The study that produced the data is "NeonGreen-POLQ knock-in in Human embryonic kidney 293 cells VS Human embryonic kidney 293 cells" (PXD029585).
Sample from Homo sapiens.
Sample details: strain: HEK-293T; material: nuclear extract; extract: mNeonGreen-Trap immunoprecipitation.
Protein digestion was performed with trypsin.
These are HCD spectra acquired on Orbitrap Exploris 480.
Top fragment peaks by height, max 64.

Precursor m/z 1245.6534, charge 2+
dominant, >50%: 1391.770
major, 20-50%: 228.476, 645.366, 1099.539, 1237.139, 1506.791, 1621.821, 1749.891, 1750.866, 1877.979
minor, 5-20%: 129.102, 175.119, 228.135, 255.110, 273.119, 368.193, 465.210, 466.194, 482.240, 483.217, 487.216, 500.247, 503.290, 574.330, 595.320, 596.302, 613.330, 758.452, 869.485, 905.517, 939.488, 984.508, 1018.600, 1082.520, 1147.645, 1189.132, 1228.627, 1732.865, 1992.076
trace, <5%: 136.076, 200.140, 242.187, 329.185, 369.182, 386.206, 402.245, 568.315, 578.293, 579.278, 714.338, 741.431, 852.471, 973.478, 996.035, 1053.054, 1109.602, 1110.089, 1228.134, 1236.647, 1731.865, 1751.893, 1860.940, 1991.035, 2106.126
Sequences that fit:
- NGTLNIKQDDPFELFIAATNIR, 99%
Elemental formula: C111H176N30O35
Error: +0.3 ppm
Matched intensity: 81%
Cleavages seen: 17 of 21
From protein: RNA cytidine acetyltransferase (NAT10, Q9H0A0)
Neutral mass: 2489.292 Da
Annotated peaks:
175.119	y1
200.140	LN-CO internal
228.135	LN internal
242.187	IK internal
255.110	b3-H2O
273.119	b3
329.185	TLN internal
368.193	b4-H2O
369.182	b4-NH3
386.206	b4
402.245	y3
482.240	b5-H2O
483.217	b5-NH3
487.216	KQDD internal
500.247	b5
503.290	y4
574.330	y5
595.320	b6-H2O
596.302	b6-NH3
613.330	b6
645.366	y6
741.431	b7
758.452	y7
869.485	b8
905.517	y8
939.488	y16++
984.508	b9
996.035	y17++
1018.600	y9
1053.054	y18++
1082.520	b10-NH3
1099.539	b10
1109.602	y19++
1147.645	y10
1236.647	prec-H2O++
1237.139	prec-NH3++
1391.770	y12
1506.791	y13
1621.821	y14
1731.865	y15-H2O
1732.865	b15
1749.891	y15
1860.940	y16-NH3
1877.979	y16
1991.035	y17